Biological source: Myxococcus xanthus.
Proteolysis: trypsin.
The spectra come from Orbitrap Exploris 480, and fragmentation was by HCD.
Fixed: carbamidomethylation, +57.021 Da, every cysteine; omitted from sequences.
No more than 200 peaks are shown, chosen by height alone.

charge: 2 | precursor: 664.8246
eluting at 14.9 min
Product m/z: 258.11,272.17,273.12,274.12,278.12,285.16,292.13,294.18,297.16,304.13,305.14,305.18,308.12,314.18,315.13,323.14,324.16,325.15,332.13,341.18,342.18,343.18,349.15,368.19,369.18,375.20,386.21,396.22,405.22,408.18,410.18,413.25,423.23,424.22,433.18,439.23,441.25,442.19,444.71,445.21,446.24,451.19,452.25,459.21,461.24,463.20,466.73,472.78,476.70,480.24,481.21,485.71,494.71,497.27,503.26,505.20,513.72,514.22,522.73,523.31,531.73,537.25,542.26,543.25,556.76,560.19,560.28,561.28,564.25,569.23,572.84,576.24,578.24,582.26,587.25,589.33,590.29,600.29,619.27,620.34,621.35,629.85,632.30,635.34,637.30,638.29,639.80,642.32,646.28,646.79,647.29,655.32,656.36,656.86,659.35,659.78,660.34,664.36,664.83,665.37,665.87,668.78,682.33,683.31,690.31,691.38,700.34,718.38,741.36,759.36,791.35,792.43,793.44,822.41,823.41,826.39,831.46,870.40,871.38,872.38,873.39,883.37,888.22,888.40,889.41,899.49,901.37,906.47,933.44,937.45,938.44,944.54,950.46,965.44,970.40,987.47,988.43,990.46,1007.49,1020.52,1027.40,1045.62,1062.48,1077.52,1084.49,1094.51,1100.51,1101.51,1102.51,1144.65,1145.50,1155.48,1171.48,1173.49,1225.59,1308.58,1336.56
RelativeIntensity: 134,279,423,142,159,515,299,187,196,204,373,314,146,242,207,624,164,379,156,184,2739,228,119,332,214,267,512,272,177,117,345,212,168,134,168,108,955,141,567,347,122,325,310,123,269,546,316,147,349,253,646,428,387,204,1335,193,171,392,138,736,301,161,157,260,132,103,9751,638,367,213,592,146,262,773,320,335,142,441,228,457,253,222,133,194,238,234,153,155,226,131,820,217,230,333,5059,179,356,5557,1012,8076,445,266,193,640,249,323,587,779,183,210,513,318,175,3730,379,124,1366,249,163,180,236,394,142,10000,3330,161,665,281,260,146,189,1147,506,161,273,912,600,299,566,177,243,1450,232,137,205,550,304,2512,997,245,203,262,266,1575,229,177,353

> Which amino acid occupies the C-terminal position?
It is glutamate (E).

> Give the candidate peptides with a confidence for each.
* NLNVPTAARDEE, near certain, 99%

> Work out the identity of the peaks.
314.18 [a3], 324.16 [b3-H2O], 325.15 [b3-NH3], 342.18 [b3], 343.18 [b3 M+1], 413.25 [a4], 424.22 [b4-NH3], 441.25 [b4], 444.71 [y8^2], 445.21 [y8^2 M+1], 542.26 [y10-H2O^2], 619.27 [y5], 690.31 [y6], 791.35 [y7], 870.40 [y8-H2O], 871.38 [y8-NH3], 872.38 [y8-NH3 M+1], 888.40 [y8], 889.41 [y8 M+1], 987.47 [y9], 1084.49 [y10-NH3], 1101.51 [y10], 1102.51 [y10 M+1]
Probable second peptide in the scan: ANVTLLEKENAK (2+, m/z 665.37): 285.16 [b3], 461.24 [y4], 589.33 [y5], 718.38 [y6], 831.46 [y7], 944.54 [y8], 1144.65 [y10]